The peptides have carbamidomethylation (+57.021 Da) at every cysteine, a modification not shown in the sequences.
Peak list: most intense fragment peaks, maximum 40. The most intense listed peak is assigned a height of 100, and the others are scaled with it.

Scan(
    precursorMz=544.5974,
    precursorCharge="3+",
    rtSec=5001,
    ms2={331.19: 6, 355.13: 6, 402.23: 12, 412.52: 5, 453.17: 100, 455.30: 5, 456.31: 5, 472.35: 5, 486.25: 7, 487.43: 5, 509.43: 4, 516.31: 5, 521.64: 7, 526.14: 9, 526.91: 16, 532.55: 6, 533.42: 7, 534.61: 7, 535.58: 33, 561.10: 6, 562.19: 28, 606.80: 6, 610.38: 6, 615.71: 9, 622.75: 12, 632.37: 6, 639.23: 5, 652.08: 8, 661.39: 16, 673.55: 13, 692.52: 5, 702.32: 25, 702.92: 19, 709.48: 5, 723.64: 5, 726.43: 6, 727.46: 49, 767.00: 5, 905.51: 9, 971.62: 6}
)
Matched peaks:
402.23 y3 +GCR(+10)
562.19 y4 +C
661.39 y5 +V
905.51 y7 +PF
453.17 y7++
727.46 b6
971.62 b8 +PF
486.25 b8++
535.58 b9++ +V
615.71 b10++ +C
610.38 b5-H2O
709.48 b6-H2O
526.91 b9-H2O++
Suggested sequence: K(+8)DQFTVPFVCGCR(+10)
Certainty: 0.99
Modified residues: a heavy SILAC label on K1 and a heavy SILAC label on R13; Chemical formula: C58[13C]12H108N14[15N]6O20S2; Precursor mass error: -0.7 ppm; Species: Staphylococcus aureus; Measured neutral mass: 1630.770 Da

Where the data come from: Organism(s): Staphylococcus aureus subsp. aureus str. Newman. Enzyme used for proteolysis: trypsin. Frag. method: CID. Low-resolution MS/MS; allow 0.5 m/z on fragment masses.